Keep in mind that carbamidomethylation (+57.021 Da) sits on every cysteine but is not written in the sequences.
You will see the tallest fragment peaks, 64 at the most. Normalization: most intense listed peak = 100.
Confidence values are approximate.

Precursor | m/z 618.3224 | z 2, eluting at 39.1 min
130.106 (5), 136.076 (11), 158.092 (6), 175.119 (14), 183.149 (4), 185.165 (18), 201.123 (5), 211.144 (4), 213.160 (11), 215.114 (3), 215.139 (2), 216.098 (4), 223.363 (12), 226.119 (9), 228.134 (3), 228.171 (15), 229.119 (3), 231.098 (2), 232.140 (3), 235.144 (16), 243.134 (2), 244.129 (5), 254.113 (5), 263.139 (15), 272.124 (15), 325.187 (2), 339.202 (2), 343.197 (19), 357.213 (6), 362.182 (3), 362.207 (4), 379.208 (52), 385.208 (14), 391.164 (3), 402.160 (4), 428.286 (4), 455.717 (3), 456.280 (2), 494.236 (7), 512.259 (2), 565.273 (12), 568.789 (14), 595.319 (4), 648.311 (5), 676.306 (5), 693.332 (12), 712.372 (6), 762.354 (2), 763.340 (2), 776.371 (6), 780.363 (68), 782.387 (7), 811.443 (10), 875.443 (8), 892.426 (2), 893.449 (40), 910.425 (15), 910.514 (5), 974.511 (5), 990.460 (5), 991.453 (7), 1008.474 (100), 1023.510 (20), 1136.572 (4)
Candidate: VKDISQADFGR (secure)
Calculated monoisotopic mass: 1234.6306 Da; Mass error: -0.3 ppm; Intensity explained: 65%; Bonds covered: 10 of 10; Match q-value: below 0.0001; Taxon: Cajanus cajan; Order taken from the database: none
Peaks accounted for:
y1-NH3	158.092
y1	175.119
internal-IS	201.123
b2-NH3	211.144
y2-NH3	215.114
internal-SQ	216.098
b2	228.171
internal-DI	229.119
y2	232.140
internal-KD	244.129
b3-H2O	325.187
b3	343.197
internal-KDI	357.213
y3-NH3	362.182
y3	379.208
internal-ADFG	391.164
internal-SQAD	402.160
a4	428.286
b4	456.280
y4	494.236
y5	565.273
y10++	568.789
y6-NH3	676.306
y6	693.332
y7-H2O	762.354
y7-NH3	763.340
y7	780.363
y8-H2O	875.443
y8	893.449
y9-H2O	990.460
y9-NH3	991.453
y9	1008.474
y10	1136.572

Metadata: The analysed material came from Cajanus cajan. Digestion of the proteins employed trypsin. Mass spectrometer: Q Exactive HF.